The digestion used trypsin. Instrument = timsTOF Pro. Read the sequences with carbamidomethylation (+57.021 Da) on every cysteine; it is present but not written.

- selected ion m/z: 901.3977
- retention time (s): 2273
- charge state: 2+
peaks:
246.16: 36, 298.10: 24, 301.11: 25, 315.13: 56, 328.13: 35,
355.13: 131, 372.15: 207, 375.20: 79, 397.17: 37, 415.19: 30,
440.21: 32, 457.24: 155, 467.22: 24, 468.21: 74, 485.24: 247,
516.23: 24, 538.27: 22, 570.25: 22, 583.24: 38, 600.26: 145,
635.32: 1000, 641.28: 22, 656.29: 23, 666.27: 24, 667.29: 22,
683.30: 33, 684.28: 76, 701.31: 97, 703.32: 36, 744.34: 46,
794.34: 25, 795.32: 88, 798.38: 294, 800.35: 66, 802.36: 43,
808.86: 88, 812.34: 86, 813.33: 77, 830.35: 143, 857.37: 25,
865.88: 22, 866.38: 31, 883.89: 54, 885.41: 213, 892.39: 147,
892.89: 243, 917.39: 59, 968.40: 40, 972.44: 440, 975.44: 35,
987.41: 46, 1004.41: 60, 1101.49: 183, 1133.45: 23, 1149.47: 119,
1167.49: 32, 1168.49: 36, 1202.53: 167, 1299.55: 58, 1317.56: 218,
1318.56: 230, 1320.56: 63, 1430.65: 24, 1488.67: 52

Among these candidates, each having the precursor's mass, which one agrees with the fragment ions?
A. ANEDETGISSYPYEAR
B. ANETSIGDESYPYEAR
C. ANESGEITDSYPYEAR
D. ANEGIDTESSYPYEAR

Result: D, ANEGIDTESSYPYEAR.

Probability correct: 99%
Ions assigned: y5 = 635.32, y8 = 972.44, y6 = 798.38, b5 = 485.24, parent-NH3(2+) = 892.89, y11+i = 1318.56, y11 = 1317.56, y7 = 885.41, b4 = 372.15, y9 = 1101.49, y10 = 1202.53, a5 = 457.24, parent-H2O(2+) = 892.39, b6 = 600.26, b8 = 830.35, b4-NH3 = 355.13, b11-H2O = 1149.47, b7 = 701.31, y14(2+) = 808.86, b8-H2O = 812.34, y3 = 375.20, b8-NH3 = 813.33, b7-NH3 = 684.28, b5-NH3 = 468.21, y14-NH3(2+) = 800.35, b10 = 1004.41, b9 = 917.39, y11-H2O = 1299.55, b3 = 315.13, y13(2+) = 744.34, a8 = 802.36, b6-NH3 = 583.24, y2 = 246.16, b11+i = 1168.49, b7-H2O = 683.30, b11 = 1167.49, y15(2+)+i = 866.38, internal-EGID = 415.19, internal-NEG = 301.11, y15-NH3(2+) = 857.37, b3-NH3 = 298.10, y12 = 1430.65, y15(2+) = 865.88, y4 = 538.27